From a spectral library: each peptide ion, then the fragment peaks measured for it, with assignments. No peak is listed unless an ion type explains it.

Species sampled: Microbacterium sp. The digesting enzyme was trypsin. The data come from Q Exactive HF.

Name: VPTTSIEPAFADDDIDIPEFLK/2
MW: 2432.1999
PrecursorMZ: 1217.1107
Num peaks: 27
169.134 97 a2
197.129 138 b2
199.108 139 internal PT
227.103 156 internal EP
282.145 238 internal PTT-H2O
298.176 97 b3
300.156 105 internal PTT
374.171 195 internal PEF
387.188 124 internal PTTS
399.226 95 b4
407.266 136 y3
468.245 178 b5-H2O
486.257 125 b5
487.257 133 internal IPEF
500.273 105 internal PTTSI
571.347 126 a6
581.330 167 b6-H2O
599.342 96 b6
629.315 255 internal PTTSIE
633.362 999 y5
728.384 354 b7
746.446 334 y6
861.479 108 y7
1390.676 101 y12
1391.674 123 y12 isotope
1705.841 393 y15
1817.859 129 y16-NH3
Match confidence: confident, 99%

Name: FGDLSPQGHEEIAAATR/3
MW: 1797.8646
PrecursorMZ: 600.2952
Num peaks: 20
175.119 274 y1
177.102 314 a2
185.092 48 internal SP
201.124 236 internal LS
205.097 427 b2
226.118 190 internal PQ
229.119 68 internal DL
283.138 70 internal PQG
286.141 74 internal GDL
320.124 999 b3
347.202 135 y3
418.240 78 y4
489.279 222 y5
602.361 221 y6
731.408 213 y7
860.443 351 y8
997.518 179 y9
1054.528 475 y10
1182.590 53 y11
1279.641 208 y12
Match confidence: confident, 99%

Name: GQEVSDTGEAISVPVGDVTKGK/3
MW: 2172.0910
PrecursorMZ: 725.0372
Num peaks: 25
169.061 615 b2-NH3
169.134 226 internal VP-CO
183.113 99 internal IS-H2O
186.087 999 b2
187.072 35 internal GE
197.129 87 internal VP
201.123 96 internal IS
204.133 38 y2
258.110 84 internal QE
288.119 44 internal TGE
298.103 170 b3-NH3
304.114 35 internal SDT
315.130 416 b3
332.228 46 y3
359.159 76 internal TGEA
369.178 131 internal PVGD
397.170 35 b4-NH3
433.277 98 y4
532.347 80 y5
704.393 140 y7
900.515 894 y9
999.588 40 y10
1000.590 40 y10 isotope
1086.617 366 y11
1199.705 71 y12
Match confidence: confident, 99%

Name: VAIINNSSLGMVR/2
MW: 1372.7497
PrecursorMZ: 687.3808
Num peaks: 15
143.118 259 a2
157.134 200 internal AI-CO
171.113 692 b2
175.119 243 y1
185.129 304 internal AI
199.181 263 internal II-CO
227.176 93 internal II
284.196 467 b3
462.248 108 y4
662.369 83 y6
749.392 112 y7
863.442 371 y8
960.464 120 y9-NH3
977.482 999 y9
1090.566 611 y10
Match confidence: confident, 99%